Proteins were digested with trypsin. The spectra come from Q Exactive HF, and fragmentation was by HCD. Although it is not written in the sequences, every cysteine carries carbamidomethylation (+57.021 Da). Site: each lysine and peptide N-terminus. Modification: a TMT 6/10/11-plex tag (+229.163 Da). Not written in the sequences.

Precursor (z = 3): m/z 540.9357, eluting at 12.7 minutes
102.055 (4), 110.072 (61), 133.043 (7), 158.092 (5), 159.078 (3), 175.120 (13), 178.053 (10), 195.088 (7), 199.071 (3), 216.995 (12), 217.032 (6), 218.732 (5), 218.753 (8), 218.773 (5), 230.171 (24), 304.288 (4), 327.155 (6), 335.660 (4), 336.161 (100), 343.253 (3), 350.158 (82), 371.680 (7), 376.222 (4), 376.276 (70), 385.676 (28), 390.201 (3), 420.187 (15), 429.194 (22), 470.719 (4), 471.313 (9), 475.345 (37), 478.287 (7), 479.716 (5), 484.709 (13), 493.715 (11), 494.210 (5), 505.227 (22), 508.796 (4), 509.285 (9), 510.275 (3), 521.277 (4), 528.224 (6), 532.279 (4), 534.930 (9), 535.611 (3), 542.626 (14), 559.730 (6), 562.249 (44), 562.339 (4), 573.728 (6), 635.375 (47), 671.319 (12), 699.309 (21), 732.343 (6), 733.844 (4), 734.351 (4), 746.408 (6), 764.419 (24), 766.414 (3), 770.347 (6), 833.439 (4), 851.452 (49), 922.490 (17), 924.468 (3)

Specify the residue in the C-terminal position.
Lysine, symbol K.

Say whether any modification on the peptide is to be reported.
Yes, list deamidation on N2.

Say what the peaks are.
350.158 is b4++ | 376.276 is y1 | 110.072 is imm H | 851.452 is y5 | 635.375 is y3 | 562.249 is b3 | 475.345 is y2 | 385.676 is b5++ | 764.419 is y4 | 230.171 is cleaved tag | 505.227 is b2 | 429.194 is b6++ | 699.309 is b4 | 922.490 is y6 | 420.187 is b6-H2O++ | 484.709 is b7-H2O++ | 671.319 is a4 | 493.715 is b7++ | 534.930 is parent-H2O+++ | 195.088 is internal-GH | 133.043 is imm C(cam) | 746.408 is y4-H2O | 770.347 is b5 | 573.728 is b8++ | 102.055 is imm E | 833.439 is y5-H2O | 521.277 is y7-H2O++ | 390.201 is b1 | 159.078 is internal-AS

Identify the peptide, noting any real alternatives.
#1 CN[Deamidated]GHASECVK (confidence 99%)

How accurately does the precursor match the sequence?
The expected m/z is 540.9340, making the error +3.2 ppm.

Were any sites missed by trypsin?
None were missed.

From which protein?
Laminin subunit gamma-1 (Lamc1, F1MAA7), residues 286 to 295.